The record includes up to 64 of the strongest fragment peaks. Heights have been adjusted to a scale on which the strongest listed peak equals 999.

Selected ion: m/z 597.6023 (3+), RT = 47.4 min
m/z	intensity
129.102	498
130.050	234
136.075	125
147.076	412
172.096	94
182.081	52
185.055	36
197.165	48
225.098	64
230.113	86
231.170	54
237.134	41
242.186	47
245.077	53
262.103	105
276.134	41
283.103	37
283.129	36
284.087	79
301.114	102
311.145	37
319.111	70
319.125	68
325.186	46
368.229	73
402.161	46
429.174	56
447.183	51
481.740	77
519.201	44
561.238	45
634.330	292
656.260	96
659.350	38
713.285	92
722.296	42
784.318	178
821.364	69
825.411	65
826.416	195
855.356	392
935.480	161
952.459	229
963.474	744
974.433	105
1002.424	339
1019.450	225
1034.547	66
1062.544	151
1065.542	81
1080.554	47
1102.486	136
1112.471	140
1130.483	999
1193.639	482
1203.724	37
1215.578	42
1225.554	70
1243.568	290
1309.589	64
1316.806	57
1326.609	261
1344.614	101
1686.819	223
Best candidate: HSMYHGAAFQLTQGDQ
Confidence in the match: secure
Other candidates: none
Molecular formula: C77H111N23O25S | Calculated monoisotopic mass: 1789.7842 Da | Share of listed intensity explained: 50% | Protein match: Lymphotoxin-alpha (LTA, P01374) | Position in protein: 165-180 | Organism: Homo sapiens | Neutral mass: 1789.785 Da | Order not shown by the fragments: H1-S2, M3-Y4
Ion assignments:
  147.076 y1 +Q
  262.103 y2 +D
  319.125 y3 +G
  447.183 y4 +Q
  225.098 b2 +HS
  519.201 b4 +MY
  656.260 b5 +H
  713.285 b6 +G
  784.318 b7 +A
  855.356 b8 +A
  1002.424 b9 +F
  1130.483 b10 +Q
  1243.568 b11 +L
  1344.614 b12 +T
  130.050 y1-NH3
  245.077 y2-NH3
  301.114 y3-H2O
  429.174 y4-H2O
  1112.471 b10-H2O
  1225.554 b11-H2O
  1326.609 b12-H2O
  974.433 a9
  1102.486 a10
  1215.578 a11
  230.113 internal-TQ
  276.134 internal-FQ
  402.161 internal-TQGD
  136.075 Imm-Y

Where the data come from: Species in the dataset: Homo sapiens and Human immunodeficiency virus 1. Sample conditions: strain: CD4.221-C*12:02; material: B lymphoblastoid cells; treatment: HIV-1 NL4-3 infection; genotype: virus wild type; time: 3 days post infection; extract: HLA class I peptides (W6/32 immunoprecipitation); fraction: odd fraction pool. No protease step here; the peptides were measured undigested. Which instrument? Q Exactive HF.